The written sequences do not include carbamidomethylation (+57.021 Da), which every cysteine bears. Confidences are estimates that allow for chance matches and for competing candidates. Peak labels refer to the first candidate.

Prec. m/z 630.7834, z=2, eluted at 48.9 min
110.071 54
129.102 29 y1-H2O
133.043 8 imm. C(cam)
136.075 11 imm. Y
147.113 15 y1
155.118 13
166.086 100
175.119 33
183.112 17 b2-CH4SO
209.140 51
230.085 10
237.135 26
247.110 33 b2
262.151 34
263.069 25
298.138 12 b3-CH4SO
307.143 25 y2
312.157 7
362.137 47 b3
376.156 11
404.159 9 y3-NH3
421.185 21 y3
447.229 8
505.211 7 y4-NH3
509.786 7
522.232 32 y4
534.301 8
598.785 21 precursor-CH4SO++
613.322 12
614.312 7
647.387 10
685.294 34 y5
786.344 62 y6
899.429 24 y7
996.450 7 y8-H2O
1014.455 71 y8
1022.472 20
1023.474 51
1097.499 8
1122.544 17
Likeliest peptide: VM[+15.9949]DLTYTNCK
Match probability: 99%
Alternatives: none in contention
Modified residues: oxidation on M2 | Elemental formula: C52H85N13O19S2 | Theoretical neutral mass: 1259.5526 Da | Share of listed intensity explained: 49% | Backbone bonds with an ion: 8 of 9

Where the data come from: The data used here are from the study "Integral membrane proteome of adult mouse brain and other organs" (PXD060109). The sample was prepared from Mus musculus. Sample conditions: genotype: wild type; material: spleen; extract: integral membrane fraction (carbonate-extracted); time: adult. The proteins had been digested by trypsin.